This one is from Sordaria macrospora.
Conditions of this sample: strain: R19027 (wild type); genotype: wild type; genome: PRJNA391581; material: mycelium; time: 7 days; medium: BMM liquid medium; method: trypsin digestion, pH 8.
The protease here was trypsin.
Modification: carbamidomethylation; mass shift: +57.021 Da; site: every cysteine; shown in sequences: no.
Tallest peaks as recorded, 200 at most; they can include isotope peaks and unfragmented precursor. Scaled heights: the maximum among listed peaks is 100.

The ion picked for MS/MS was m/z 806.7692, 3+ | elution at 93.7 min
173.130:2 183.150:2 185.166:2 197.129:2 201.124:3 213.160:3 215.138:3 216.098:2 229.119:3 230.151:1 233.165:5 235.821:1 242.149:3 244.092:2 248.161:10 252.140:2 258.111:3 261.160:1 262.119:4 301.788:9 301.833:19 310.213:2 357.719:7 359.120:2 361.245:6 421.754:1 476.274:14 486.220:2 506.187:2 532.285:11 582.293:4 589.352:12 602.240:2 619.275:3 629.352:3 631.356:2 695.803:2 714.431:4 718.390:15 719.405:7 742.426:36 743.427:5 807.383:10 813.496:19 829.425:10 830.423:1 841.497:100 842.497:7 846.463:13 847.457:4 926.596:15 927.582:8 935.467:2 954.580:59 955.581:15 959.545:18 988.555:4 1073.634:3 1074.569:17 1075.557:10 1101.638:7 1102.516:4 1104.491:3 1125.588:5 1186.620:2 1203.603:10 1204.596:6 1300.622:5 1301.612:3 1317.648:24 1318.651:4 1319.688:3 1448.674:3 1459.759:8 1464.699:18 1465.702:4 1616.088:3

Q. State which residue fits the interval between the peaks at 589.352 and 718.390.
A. Taking the difference yields 129.038, in agreement with glutamate (E), residue mass 129.043.

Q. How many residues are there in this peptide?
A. It has 20 residues.

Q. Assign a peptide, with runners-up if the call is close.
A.
#1 FIRDPIVIFNEDLQELDLTK (very strong)

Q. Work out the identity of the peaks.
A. 185.17 int(IV-CO), 197.13 int(LT-H2O), 201.12 int(DL-CO), 213.16 int(IV), 215.14 int(LT), 216.10 int(NE-CO), 229.12 int(DL), 230.15 y2-H2O, 233.17 a2, 242.15 int(LQ), 244.09 int(NE), 248.16 y2, 258.11 int(QE), 261.16 b2, 262.12 int(FN), 310.21 int(PIV), 359.12 int(NED), 361.25 y3, 476.27 y4, 486.22 int(EDLQ), 506.19 int(FNED), 532.29 b4, 589.35 y5, 629.35 b5, 714.43 a6, 718.39 y6, 742.43 b6, 743.43 b6+i, 813.50 a7, 829.43 y7-NH3, 830.42 y7-NH3+i, 841.50 b7, 842.50 b7+i, 846.46 y7, 954.58 b8, 955.58 b8+i, 959.55 y8, 1074.57 y9, 1101.64 b9, 1203.60 y10, 1204.60 y10+i, 1300.62 y11-NH3, 1317.65 y11, 1318.65 y11+i, 1459.76 b12, 1464.70 y12, 1465.70 y12+i